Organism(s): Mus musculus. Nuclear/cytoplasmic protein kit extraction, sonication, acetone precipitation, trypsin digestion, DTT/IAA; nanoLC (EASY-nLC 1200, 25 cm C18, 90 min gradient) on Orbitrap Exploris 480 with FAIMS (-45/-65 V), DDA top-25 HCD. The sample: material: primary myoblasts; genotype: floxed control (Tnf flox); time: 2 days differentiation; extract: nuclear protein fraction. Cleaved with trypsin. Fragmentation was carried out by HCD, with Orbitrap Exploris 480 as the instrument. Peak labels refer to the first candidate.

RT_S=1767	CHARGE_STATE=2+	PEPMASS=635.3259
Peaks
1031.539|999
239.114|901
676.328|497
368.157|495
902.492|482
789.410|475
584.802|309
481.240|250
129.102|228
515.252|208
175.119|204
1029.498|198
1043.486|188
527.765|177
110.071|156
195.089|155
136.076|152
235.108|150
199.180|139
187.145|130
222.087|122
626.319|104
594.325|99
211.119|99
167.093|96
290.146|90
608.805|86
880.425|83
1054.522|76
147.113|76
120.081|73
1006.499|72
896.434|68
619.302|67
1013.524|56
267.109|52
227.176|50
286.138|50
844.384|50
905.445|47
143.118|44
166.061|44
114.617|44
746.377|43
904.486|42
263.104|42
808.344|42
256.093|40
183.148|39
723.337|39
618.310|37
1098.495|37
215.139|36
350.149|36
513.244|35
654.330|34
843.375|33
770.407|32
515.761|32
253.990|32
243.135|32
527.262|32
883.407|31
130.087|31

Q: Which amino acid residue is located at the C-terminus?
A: R (arginine).

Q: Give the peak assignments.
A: 110.071 = Imm-H; 175.119 = y1; 199.180 = int IL-CO; 211.119 = a2; 215.139 = int EI-CO; 227.176 = int IL; 239.114 = b2; 243.135 = int EI; 267.109 = int HE; 290.146 = y2; 350.149 = b3-H2O; 368.157 = b3; 481.240 = b4; 584.802 = y10^2; 594.325 = b5; 619.302 = y5; 626.319 = precursor-H2O^2; 676.328 = y6; 789.410 = y7; 902.492 = y8; 1013.524 = y9-H2O; 1031.539 = y9

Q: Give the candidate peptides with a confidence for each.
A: THEILGSLEDR
Reliability: 0.99

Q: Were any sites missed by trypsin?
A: None.

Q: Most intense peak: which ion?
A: Identity of m/z 1031.539: y9 - the last 9 residues (EILGSLEDR), charge 1+.